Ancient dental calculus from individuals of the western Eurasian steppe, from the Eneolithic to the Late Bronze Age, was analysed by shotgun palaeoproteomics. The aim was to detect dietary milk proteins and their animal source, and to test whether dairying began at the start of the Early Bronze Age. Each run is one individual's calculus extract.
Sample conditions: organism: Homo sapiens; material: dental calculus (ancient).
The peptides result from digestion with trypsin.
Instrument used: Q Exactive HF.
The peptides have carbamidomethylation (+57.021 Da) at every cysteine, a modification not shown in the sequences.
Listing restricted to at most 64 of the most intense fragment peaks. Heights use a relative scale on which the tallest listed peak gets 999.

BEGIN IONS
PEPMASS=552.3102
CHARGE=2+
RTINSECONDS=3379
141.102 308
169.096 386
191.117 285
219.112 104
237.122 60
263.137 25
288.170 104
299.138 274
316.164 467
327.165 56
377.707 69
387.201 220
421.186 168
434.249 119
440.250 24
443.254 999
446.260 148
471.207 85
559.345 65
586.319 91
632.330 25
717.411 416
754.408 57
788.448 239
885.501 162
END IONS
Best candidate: FAPASALKN[Deamidated]AL [95%]
Elemental formula: C51H82N12O15; Theoretical neutral mass: 1102.6023 Da; Share of listed intensity explained: 83%; Bond coverage: 5 of 10; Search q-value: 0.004; Order taken from the database: F1-A2, S5-A6, K8-L11
Fragment matches:
| m/z | ion |
|---|---|
| 141.102 | internal-AP-CO |
| 169.096 | internal-AP |
| 191.117 | a2 |
| 219.112 | b2 |
| 288.170 | a3 |
| 316.164 | b3 |
| 327.165 | internal-APAS |
| 387.201 | b4 |
| 434.249 | y9-H2O 2+ |
| 440.250 | internal-PASAL |
| 443.254 | y9 2+ |
| 446.260 | y4 |
| 559.345 | y5 |
| 717.411 | y7 |
| 788.448 | y8 |
| 885.501 | y9 |